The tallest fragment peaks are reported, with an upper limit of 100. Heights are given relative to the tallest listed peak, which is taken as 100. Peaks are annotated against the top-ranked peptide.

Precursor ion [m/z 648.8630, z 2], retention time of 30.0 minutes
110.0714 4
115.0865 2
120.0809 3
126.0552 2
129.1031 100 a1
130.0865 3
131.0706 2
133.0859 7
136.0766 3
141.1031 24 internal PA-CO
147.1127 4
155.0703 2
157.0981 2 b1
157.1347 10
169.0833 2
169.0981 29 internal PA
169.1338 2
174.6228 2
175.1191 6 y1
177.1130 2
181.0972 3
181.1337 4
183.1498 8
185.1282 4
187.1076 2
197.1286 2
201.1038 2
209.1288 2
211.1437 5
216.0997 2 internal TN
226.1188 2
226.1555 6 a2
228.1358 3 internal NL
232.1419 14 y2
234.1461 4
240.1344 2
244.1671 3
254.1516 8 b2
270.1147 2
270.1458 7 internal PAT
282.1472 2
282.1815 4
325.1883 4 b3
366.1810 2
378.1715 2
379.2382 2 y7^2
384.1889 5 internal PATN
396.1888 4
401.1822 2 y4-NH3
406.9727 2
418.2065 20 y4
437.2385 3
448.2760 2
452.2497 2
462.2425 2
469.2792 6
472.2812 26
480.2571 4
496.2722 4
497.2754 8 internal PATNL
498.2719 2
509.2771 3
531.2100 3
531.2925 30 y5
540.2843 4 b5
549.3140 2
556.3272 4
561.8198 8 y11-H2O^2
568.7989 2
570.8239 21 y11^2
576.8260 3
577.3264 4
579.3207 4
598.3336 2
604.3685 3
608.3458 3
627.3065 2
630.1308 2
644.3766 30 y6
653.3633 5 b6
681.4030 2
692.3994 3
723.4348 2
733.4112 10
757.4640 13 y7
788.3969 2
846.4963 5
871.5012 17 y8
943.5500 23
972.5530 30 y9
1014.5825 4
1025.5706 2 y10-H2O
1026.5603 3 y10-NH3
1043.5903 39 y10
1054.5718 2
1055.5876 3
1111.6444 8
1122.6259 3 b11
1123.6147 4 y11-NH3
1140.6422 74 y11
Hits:
  (+57.02)-VPATNLILGEGR - 85%
  anything else - 15%
PTMs: carbamidomethylation on the N-terminus | Monoisotopic mass: 1295.7197 Da | Mass error: -6.4 ppm | Matched intensity: 67% | Bonds covered: 10 of 11 | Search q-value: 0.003 | Species: Homo sapiens | Precursor neutral mass: 1295.711 Da | Order not fixed by the main ion series: G9-E10

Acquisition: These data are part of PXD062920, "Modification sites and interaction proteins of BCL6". Source species: Homo sapiens. The study maps post-translational modification sites of the transcriptional repressor BCL6 and identifies its interacting proteins. BCL6 immunocomplexes were separated by gel, and the BCL6 band was excised and analysed by mass spectrometry. Recorded for this sample: material: BCL6 immunocomplex gel band; extract: BCL6 immunoprecipitation, in-gel trypsin digest; treatment: bait: BCL6. Cleaved with trypsin. Fragmentation was carried out by HCD, with Orbitrap Fusion Lumos as the instrument.